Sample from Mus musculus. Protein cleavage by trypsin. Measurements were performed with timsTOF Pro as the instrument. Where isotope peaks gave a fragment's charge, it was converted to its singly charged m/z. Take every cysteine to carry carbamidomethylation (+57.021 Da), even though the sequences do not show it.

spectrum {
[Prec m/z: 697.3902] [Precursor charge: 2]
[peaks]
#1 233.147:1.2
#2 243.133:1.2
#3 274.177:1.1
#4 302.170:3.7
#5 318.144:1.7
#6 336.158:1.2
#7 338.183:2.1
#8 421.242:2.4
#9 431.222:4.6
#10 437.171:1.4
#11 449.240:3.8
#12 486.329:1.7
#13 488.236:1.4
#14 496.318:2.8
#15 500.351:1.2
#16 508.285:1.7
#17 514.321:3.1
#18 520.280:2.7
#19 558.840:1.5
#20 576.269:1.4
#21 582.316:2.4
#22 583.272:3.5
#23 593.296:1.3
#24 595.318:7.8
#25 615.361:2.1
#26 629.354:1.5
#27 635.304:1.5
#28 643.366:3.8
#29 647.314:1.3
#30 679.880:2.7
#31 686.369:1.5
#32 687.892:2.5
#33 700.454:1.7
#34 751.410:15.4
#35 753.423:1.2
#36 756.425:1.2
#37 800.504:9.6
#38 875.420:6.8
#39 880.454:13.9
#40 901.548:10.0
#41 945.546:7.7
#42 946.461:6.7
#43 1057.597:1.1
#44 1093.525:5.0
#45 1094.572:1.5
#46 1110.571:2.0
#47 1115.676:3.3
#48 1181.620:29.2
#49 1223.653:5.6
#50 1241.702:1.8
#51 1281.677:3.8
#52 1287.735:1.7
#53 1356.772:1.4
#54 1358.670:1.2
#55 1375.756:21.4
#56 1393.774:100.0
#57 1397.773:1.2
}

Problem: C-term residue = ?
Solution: Arginine, symbol R.

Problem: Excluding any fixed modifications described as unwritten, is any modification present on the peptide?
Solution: Yes. The peptide carries the following: hydroxyisobutyrylation on K4.

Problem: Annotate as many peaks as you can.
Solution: 1393.774 is p, 1181.620 is y10, 751.410 is y7, 880.454 is y8, 595.318 is y5, 643.366 is b5, 514.321 is b4, 496.318 is b4-18, 520.280 is b10-17^2+, 582.316 is y10-18^2+, 338.183 is y2, 486.329 is a4, 508.285 is y4, 1094.572 is y9, 488.236 is SK(hib)EG internal

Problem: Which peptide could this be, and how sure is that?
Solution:
- IVSK(hib)EGVSGLYR	90%

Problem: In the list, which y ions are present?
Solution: y2, y4, y5, y7, y8, y9 and y10.

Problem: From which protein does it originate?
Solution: Mitochondrial adenyl nucleotide antiporter SLC25A24 (Slc25a24, Q8BMD8), residues 432 to 443.

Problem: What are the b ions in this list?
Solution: b4 and b5.